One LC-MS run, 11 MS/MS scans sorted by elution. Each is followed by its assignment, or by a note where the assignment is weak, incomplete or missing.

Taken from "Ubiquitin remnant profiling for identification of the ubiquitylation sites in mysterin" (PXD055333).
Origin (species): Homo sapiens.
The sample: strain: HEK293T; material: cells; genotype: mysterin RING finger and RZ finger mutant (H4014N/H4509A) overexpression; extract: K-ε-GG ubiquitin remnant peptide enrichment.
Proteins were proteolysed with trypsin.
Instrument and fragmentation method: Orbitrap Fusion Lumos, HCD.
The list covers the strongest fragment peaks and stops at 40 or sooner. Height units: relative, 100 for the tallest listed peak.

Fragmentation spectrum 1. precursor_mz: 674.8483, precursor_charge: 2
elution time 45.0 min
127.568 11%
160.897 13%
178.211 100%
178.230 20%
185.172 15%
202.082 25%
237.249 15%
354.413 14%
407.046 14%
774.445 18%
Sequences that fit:
- SNEMITNLGK[+114.0429]K [possible, 55%]
- SNEMITNLGKK[+114.0429] [unlikely, 5%]
Same sequence; the site is what is uncertain.
Ion assignments for the first candidate:
127.568 11% ?
160.897 13% ?
178.211 100% ?
178.230 20% ?
185.172 15% ?
202.082 25% b2
237.249 15% ?
354.413 14% ?
407.046 14% ?
774.445 18% y6

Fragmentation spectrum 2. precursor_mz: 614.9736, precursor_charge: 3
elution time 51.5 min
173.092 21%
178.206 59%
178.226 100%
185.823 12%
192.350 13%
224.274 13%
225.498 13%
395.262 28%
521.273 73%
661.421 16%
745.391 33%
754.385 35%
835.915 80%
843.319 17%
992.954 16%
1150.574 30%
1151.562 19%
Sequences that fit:
- ATYDKLC[+57.0215]K[+114.0429]EVPNYK [likely, 65%]
- ATYDK[+114.0429]LC[+57.0215]KEVPNYK [unlikely, 25%]
Same sequence; the site is what is uncertain.
Ion assignments for the first candidate:
173.092 21% b2
178.206 59% ?
178.226 100% ?
185.823 12% ?
192.350 13% ?
224.274 13% ?
225.498 13% ?
395.262 28% ?
521.273 73% y4
661.421 16% ?
745.391 33% ?
754.385 35% y11^2+
835.915 80% y12^2+
843.319 17% ?
992.954 16% ?
1150.574 30% ?
1151.562 19% y8

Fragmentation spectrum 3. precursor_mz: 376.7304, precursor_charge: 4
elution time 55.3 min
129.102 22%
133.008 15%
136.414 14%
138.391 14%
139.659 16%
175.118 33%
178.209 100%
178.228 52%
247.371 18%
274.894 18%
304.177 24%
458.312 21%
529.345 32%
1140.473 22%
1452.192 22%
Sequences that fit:
- KYASGLLK[+114.0429]AGLIR [likely, 75%]
- K[+114.0429]YASGLLKAGLIR [unlikely, 15%]
Same sequence; the site is what is uncertain.
Ion assignments for the first candidate:
129.102 22% ?
133.008 15% ?
136.414 14% ?
138.391 14% ?
139.659 16% ?
175.118 33% y1
178.209 100% ?
178.228 52% ?
247.371 18% ?
274.894 18% ?
304.177 24% ?
458.312 21% y4
529.345 32% y5
1140.473 22% ?
1452.192 22% ?

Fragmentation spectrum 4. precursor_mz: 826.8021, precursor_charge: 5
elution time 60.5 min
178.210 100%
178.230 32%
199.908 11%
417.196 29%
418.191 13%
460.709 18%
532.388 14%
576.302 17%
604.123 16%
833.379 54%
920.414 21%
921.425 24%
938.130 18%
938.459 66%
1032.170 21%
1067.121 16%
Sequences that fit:
- SPAIK[+114.0429]YRPENTPEPVSTSVSHYGAEPTTVSPC[+57.0215]PSSSAK [possible, 60%]
Ion assignments:
178.210 100% ?
178.230 32% ?
199.908 11% ?
417.196 29% y8^2+
418.191 13% ?
460.709 18% y9^2+
532.388 14% ?
576.302 17% y6
604.123 16% ?
833.379 54% y8
920.414 21% y9
921.425 24% y9 M+1
938.130 18% b25^3+
938.459 66% ?
1032.170 21% ?
1067.121 16% ?

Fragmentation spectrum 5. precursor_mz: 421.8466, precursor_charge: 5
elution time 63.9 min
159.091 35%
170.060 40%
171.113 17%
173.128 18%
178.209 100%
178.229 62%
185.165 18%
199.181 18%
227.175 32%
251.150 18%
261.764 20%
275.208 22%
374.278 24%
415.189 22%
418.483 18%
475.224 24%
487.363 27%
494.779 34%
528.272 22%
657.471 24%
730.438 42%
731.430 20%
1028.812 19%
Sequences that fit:
- ILPHHQNTGGFFVAVLVKK [probable, 90%]
Ion assignments:
159.091 35% ?
170.060 40% ?
171.113 17% ?
173.128 18% ?
178.209 100% ?
178.229 62% ?
185.165 18% ?
199.181 18% a2
227.175 32% b2
251.150 18% ?
261.764 20% ?
275.208 22% y2
374.278 24% y3
415.189 22% ?
418.483 18% ?
475.224 24% ?
487.363 27% y4
494.779 34% ?
528.272 22% b10^2+
657.471 24% y6
730.438 42% ?
731.430 20% ?
1028.812 19% ?

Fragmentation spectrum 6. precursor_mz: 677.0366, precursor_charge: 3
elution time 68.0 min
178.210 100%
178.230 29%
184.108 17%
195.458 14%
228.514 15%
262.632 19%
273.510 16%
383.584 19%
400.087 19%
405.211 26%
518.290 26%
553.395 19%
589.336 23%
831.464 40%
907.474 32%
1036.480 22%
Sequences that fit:
- SKPVTEGTGDIIK[+114.0429]ALTER [probable, 90%]
Ion assignments:
178.210 100% ?
178.230 29% ?
184.108 17% ?
195.458 14% ?
228.514 15% ?
262.632 19% ?
273.510 16% ?
383.584 19% ?
400.087 19% ?
405.211 26% y3
518.290 26% y4
553.395 19% ?
589.336 23% y5
831.464 40% y6
907.474 32% y16^2+
1036.480 22% ?

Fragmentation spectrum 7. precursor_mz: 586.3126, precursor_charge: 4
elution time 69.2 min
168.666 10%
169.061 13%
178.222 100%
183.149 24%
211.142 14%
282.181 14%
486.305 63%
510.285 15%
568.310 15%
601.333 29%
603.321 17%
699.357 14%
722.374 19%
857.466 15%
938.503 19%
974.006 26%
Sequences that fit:
- ANPLAYGISHK[+114.0429]AYQIDPTLR [possible, 60%]
Ion assignments:
168.666 10% ?
169.061 13% b2-NH3
178.222 100% ?
183.149 24% ?
211.142 14% ?
282.181 14% int. PLA
486.305 63% y4
510.285 15% ?
568.310 15% ?
601.333 29% y5
603.321 17% ?
699.357 14% ?
722.374 19% ?
857.466 15% ?
938.503 19% y15^2+
974.006 26% y16^2+

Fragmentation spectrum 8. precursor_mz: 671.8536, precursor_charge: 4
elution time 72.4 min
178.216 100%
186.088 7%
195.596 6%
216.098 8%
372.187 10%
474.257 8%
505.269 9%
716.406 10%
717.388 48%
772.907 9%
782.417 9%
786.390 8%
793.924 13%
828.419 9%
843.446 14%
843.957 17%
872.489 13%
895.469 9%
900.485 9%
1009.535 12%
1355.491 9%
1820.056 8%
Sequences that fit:
- GQEK[+114.0429]PLQNIEPDLVHHLTFQAR [possible, 60%]
Ion assignments:
178.216 100% ?
186.088 7% b2
195.596 6% ?
216.098 8% ?
372.187 10% ?
474.257 8% ?
505.269 9% y8^2+
716.406 10% ?
717.388 48% y12^2+
772.907 9% y13-H2O^2+
782.417 9% ?
786.390 8% ?
793.924 13% ?
828.419 9% ?
843.446 14% ?
843.957 17% ?
872.489 13% ?
895.469 9% b7
900.485 9% ?
1009.535 12% y8
1355.491 9% ?
1820.056 8% ?

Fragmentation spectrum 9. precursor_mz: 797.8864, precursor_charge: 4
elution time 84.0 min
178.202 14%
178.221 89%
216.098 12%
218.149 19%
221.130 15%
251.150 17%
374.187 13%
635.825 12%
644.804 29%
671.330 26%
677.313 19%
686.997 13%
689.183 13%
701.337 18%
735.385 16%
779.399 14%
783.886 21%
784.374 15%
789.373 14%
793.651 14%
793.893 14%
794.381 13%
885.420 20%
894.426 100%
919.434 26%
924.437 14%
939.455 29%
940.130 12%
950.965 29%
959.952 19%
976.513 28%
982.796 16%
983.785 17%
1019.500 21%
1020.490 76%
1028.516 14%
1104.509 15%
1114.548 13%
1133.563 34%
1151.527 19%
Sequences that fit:
- K[+114.0429]MDEYVASLHLPSFDAHLTELTDDQAK [probable, 90%]
Ion assignments:
178.202 14% ?
178.221 89% ?
216.098 12% ?
218.149 19% y2
221.130 15% ?
251.150 17% int. LH
374.187 13% b2
635.825 12% y11^2+
644.804 29% b10^2+
671.330 26% y12^2+
677.313 19% y6
686.997 13% ?
689.183 13% ?
701.337 18% b11^2+
735.385 16% ?
779.399 14% ?
783.886 21% ?
784.374 15% b13-H2O^2+
789.373 14% ?
793.651 14% ?
793.893 14% ?
794.381 13% ?
885.420 20% y16-H2O^2+
894.426 100% y16^2+
919.434 26% y8
924.437 14% b15^2+
939.455 29% ?
940.130 12% ?
950.965 29% y17^2+
959.952 19% b16^2+
976.513 28% ?
982.796 16% y26^3+
983.785 17% ?
1019.500 21% y18^2+
1020.490 76% y9
1028.516 14% ?
1104.509 15% ?
1114.548 13% ?
1133.563 34% y10
1151.527 19% b9

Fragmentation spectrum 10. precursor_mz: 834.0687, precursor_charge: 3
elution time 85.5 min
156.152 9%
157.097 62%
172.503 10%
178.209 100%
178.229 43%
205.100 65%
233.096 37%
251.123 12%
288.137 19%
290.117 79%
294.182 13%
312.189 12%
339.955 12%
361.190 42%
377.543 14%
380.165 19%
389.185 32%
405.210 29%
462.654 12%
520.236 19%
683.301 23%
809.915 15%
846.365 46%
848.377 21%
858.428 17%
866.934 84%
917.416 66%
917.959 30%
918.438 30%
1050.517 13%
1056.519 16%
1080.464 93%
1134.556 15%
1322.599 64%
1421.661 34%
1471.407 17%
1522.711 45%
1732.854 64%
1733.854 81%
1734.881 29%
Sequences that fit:
- TMGVMFTPLTVK[+114.0429]YAYYDTER [confident, 99%]
Ion assignments:
156.152 9% ?
157.097 62% int. GV
172.503 10% ?
178.209 100% ?
178.229 43% ?
205.100 65% a2
233.096 37% b2
251.123 12% ?
288.137 19% int. MGV
290.117 79% b3
294.182 13% ?
312.189 12% ?
339.955 12% ?
361.190 42% a4
377.543 14% ?
380.165 19% int. MFT
389.185 32% b4
405.210 29% y3
462.654 12% ?
520.236 19% ?
683.301 23% y5
809.915 15% ?
846.365 46% y6
848.377 21% ?
858.428 17% y13-NH3^2+
866.934 84% y13^2+
917.416 66% ?
917.959 30% ?
918.438 30% ?
1050.517 13% ?
1056.519 16% y16^2+
1080.464 93% y8
1134.556 15% y18^2+
1322.599 64% y9
1421.661 34% y10
1471.407 17% ?
1522.711 45% y11
1732.854 64% y13
1733.854 81% y13 M+1
1734.881 29% ?

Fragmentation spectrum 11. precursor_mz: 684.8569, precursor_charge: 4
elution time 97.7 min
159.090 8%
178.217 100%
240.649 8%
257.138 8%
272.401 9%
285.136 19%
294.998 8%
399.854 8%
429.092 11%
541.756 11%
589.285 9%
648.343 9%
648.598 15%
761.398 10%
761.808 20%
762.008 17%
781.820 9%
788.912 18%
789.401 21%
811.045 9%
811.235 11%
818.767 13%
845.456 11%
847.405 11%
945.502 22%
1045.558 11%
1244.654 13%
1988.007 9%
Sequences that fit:
- FHFSQSLTVIHDFLFSLKESPEK [probable, 90%]
Ion assignments:
159.090 8% ?
178.217 100% ?
240.649 8% ?
257.138 8% a2
272.401 9% ?
285.136 19% b2
294.998 8% ?
399.854 8% ?
429.092 11% ?
541.756 11% ?
589.285 9% y5
648.343 9% ?
648.598 15% ?
761.398 10% ?
761.808 20% ?
762.008 17% ?
781.820 9% ?
788.912 18% y13^2+
789.401 21% ?
811.045 9% ?
811.235 11% ?
818.767 13% ?
845.456 11% y14^2+
847.405 11% b7
945.502 22% y16^2+
1045.558 11% y18^2+
1244.654 13% ?
1988.007 9% ?